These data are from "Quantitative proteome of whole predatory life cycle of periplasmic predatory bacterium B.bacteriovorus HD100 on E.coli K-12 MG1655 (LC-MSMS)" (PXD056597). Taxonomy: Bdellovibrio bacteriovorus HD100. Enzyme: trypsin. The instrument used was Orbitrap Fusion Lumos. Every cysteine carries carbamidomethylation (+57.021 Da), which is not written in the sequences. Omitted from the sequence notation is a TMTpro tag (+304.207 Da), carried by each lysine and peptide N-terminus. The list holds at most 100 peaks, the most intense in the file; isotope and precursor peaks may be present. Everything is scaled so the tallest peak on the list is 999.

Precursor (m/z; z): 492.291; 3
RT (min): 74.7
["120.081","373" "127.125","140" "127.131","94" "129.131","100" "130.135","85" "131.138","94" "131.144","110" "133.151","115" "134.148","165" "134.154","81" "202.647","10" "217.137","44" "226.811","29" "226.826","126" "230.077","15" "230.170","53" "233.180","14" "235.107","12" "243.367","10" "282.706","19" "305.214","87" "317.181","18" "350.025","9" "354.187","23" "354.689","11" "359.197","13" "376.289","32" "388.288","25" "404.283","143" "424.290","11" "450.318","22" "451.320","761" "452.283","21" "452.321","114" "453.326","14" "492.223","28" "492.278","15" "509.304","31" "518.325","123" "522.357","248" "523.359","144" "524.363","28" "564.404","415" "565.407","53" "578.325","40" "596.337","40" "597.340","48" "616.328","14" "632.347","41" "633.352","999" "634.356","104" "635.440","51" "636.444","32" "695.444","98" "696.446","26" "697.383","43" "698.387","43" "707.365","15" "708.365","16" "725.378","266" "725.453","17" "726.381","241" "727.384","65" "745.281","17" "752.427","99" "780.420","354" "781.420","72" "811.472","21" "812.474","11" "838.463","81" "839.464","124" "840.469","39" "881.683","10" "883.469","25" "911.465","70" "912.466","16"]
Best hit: VNDFMLK (prob. 0.99)
PTMs: only the fixed ones
Share of listed intensity explained: 69%
Cleavages seen: 6 of 6
Measured neutral mass: 1473.851 Da
Residues whose order the peaks leave open: none
Peaks accounted for:
mz,ion
451.320,y1
564.404,y2
282.706,y2(2+)
695.444,y3
404.283,b1
518.325,b2
633.352,b3
780.420,b4
911.465,b5
616.328,b3-NH3
376.289,a1
752.427,a4
883.469,a5
230.077,internal ND
120.081,immonium F
305.214,intact tag
127.125,tag reporter
127.131,tag reporter
129.131,tag reporter
130.135,tag reporter
131.138,tag reporter
131.144,tag reporter
133.151,tag reporter
134.148,tag reporter
134.154,tag reporter
452.321,y1+i
453.326,y1+2i
565.407,y2+i
634.356,b3+i
696.446,y3+i
781.420,b4+i
912.466,b5+i